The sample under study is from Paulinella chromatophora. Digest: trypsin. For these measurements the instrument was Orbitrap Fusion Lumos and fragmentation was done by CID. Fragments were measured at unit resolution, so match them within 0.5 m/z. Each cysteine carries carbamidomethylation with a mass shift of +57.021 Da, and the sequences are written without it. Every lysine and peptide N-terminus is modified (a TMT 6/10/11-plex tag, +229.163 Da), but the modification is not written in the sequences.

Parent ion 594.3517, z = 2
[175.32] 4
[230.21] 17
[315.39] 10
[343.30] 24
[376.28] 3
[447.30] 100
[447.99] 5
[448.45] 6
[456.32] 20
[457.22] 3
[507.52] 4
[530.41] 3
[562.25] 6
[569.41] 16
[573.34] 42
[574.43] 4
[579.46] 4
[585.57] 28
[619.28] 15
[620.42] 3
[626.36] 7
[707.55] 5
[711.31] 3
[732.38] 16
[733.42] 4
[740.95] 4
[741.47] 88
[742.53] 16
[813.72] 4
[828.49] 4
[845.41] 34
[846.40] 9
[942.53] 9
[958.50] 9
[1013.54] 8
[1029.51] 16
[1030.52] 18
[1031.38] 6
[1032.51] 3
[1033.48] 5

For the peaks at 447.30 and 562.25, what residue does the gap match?
Between the peaks lies a gap of 114.95, matching aspartate (D), for which the residue mass is 115.03.

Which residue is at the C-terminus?
Residue: arginine (R).

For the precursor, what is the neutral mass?
1186.689 Da, from (m/z − 1.00728) × 2.

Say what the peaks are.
{"y4": 447.30, "y5 +D": 562.25, "y6 +G": 619.28, "y7 +L": 732.38, "y8 +L": 845.41, "b1 +L": 343.30, "b2 +L": 456.32, "b3 +L": 569.41, "b4 +G": 626.36, "b5 +D": 741.47, "b6 +S": 828.49, "b7 +N": 942.53, "b8 +A": 1013.54, "a1": 315.39, "precursor-H2O++": 585.57, "b2 isotope": 457.22, "y6 isotope": 620.42, "y7 isotope": 733.42, "b5 isotope": 742.53, "y8 isotope": 846.40}

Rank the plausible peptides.
* LLLGDSNAR 0.99

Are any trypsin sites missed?
Missed cleavages: none.

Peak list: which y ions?
y4, y5, y6, y7 and y8.

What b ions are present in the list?
b1, b2, b3, b4, b5, b6, b7 and b8.

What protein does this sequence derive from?
Protein translocase subunit SecA (secA, B1X4Q2), residues 4 to 12.